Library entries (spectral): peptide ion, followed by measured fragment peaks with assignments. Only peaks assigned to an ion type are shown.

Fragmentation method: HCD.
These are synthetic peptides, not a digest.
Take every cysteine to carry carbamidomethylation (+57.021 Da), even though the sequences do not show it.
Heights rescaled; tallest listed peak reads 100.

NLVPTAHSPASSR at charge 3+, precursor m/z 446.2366
110.071 | 2 = H immonium
169.133 | 1 = internal VP-28
171.113 | 1 = internal PT-28
181.097 | 1 = internal PT-18
197.128 | 1 = internal VP
199.108 | 2 = internal PT
200.139 | 40 = a2
228.134 | 25 = b2
252.134 | 2 = internal PTA-18
259.140 | 2 = y5^2
270.144 | 2 = internal PTA
309.192 | 2 = b3-18
310.176 | 2 = b3-17
327.202 | 16 = b3
337.505 | 7 = y10^3
362.180 | 2 = y7-18^2
369.213 | 1 = internal VPTA
371.185 | 6 = y7^2
397.699 | 2 = y8-18^2
406.704 | 6 = y8^2
407.204 | 6 = internal PTAH
448.222 | 4 = y9-18^2
457.227 | 7 = y9^2
494.236 | 3 = internal PTAHS
496.749 | 14 = y10-18^2
505.754 | 100 = y10^2
517.272 | 14 = y5
546.283 | 5 = y11-18^2
555.288 | 39 = y11^2
604.304 | 13 = y6
741.363 | 8 = y7
812.400 | 4 = y8
913.447 | 4 = y9
Confidence: confident

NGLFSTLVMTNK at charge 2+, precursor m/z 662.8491
120.081 | 4 = F immonium
129.102 | 2 = y1-18
144.076 | 3 = a2
147.112 | 3 = y1
172.071 | 23 = b2
257.160 | 13 = a3
261.156 | 6 = y2
267.145 | 2 = b3-18
268.128 | 4 = b3-17
285.155 | 88 = b3
362.202 | 13 = y3
404.229 | 2 = a4
415.195 | 1 = b4-17
432.224 | 16 = b4
476.217 | 1 = y4-17
493.243 | 19 = y4
502.227 | 2 = b5-17
519.254 | 3 = b5
520.777 | 3 = y9^2
568.313 | 1 = y10-18^2
577.316 | 4 = y10^2
592.310 | 15 = y5
602.298 | 2 = b6-18
620.298 | 2 = b6
653.844 | 20 = precursor-18^2
705.395 | 10 = y6
715.375 | 3 = b7-18
716.364 | 2 = b7-17
733.392 | 2 = b7
806.443 | 16 = y7
814.445 | 2 = b8-18
815.426 | 3 = b8-17
832.454 | 4 = b8
875.471 | 1 = y8-18
893.475 | 50 = y8
963.493 | 2 = b9
1022.529 | 3 = y9-18
1040.543 | 100 = y9
1153.630 | 5 = y10
1210.648 | 1 = y11
Confidence: confident

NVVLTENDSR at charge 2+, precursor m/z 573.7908
171.149 | 1 = internal VV-28
175.119 | 2 = y1
185.165 | 4 = internal VL-28
186.124 | 76 = a2
199.145 | 1 = internal VV
213.159 | 4 = internal VL
214.118 | 64 = b2
262.151 | 6 = y2
285.191 | 3 = a3
295.177 | 2 = b3-18
296.161 | 2 = b3-17
313.187 | 44 = b3
361.161 | 1 = y6^2
408.697 | 1 = y7-18^2
417.701 | 2 = y7^2
426.271 | 5 = b4
458.229 | 7 = y8-18^2
467.234 | 5 = y8^2
491.221 | 6 = y4
527.323 | 2 = b5
564.787 | 3 = precursor-18^2
602.256 | 1 = y5-18
620.263 | 13 = y5
721.311 | 54 = y6
816.383 | 3 = y7-18
817.374 | 2 = y7-17
834.395 | 80 = y7
915.451 | 3 = y8-18
933.463 | 100 = y8
Confidence: confident

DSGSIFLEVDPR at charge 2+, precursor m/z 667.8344
120.081 | 3 = F immonium
173.128 | 3 = internal SI-28
175.071 | 3 = a2
175.119 | 5 = y1
185.055 | 3 = b2-18
201.123 | 2 = internal SI
203.066 | 7 = b2
229.118 | 1 = internal EV
232.092 | 1 = a3
233.166 | 2 = internal IF-28
240.133 | 2 = internal GSI-18
242.077 | 6 = b3-18
254.160 | 1 = y2-18
255.144 | 2 = y2-17
258.145 | 1 = internal GSI
260.087 | 4 = b3
261.159 | 3 = internal IF
272.171 | 100 = y2
319.126 | 3 = a4
329.109 | 27 = b4-18
347.120 | 11 = b4
387.196 | 2 = y3
390.200 | 1 = internal FLE
405.214 | 2 = internal GSIF
442.193 | 7 = b5-18
460.206 | 2 = b5
486.272 | 3 = y4
589.261 | 3 = b6-18
607.276 | 2 = b6
615.310 | 12 = y5
728.394 | 15 = y6
875.462 | 35 = y7
988.546 | 8 = y8
1075.572 | 2 = y9
1132.599 | 3 = y10
Confidence: confident